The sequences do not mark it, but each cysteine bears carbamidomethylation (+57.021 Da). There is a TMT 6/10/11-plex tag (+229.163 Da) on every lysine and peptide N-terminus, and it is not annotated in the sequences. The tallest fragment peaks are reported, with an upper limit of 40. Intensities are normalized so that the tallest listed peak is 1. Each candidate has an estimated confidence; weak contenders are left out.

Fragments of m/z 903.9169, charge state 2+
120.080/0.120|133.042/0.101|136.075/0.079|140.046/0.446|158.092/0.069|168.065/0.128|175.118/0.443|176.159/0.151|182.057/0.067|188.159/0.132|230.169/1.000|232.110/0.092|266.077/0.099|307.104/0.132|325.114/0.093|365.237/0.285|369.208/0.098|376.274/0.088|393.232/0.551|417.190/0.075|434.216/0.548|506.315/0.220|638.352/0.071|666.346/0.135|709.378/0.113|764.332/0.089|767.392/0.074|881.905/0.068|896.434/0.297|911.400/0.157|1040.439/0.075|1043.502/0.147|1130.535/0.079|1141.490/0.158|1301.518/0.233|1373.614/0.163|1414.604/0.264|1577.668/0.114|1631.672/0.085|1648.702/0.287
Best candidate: YLCTEFSQDCVR
Reliability: firm
Modified residues: only the fixed ones; Chemical formula: C74[13C]4H120N19[15N]O25S2; Monoisotopic mass: 1805.8279 Da; Precursor error: -4.8 ppm; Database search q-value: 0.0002; From protein: DUF3456 domain-containing protein (NEMVEDRAFT_v1g240423, A7RSQ2); Protein positions: 179-190; Stretches of unproven order: Q8-D9, C10-V11
Fragment annotation: 120.080 Imm-F | 133.042 Imm-C(cam) | 136.075 Imm-Y | 158.092 y1-NH3 | 175.118 y1 | 230.169 tag ion | 365.237 a1 | 393.232 b1 | 417.190 y3-NH3 | 434.216 y3 | 506.315 b2 | 638.352 a3 | 666.346 b3 | 764.332 y6 | 767.392 b4 | 896.434 b5 | 911.400 y7 | 1040.439 y8 | 1043.502 b6 | 1130.535 b7 | 1141.490 y9 | 1301.518 y10 | 1373.614 b9 | 1414.604 y11

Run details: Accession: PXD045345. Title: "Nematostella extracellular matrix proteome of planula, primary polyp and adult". The sample was sourced from Nematostella vectensis. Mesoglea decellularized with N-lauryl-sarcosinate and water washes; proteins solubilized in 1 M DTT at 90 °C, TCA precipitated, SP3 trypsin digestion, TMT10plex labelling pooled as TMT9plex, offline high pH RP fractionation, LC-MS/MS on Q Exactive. Recorded for this sample: material: decellularized mesoglea (extracellular matrix). Proteolysis: trypsin. Data were collected on Q Exactive.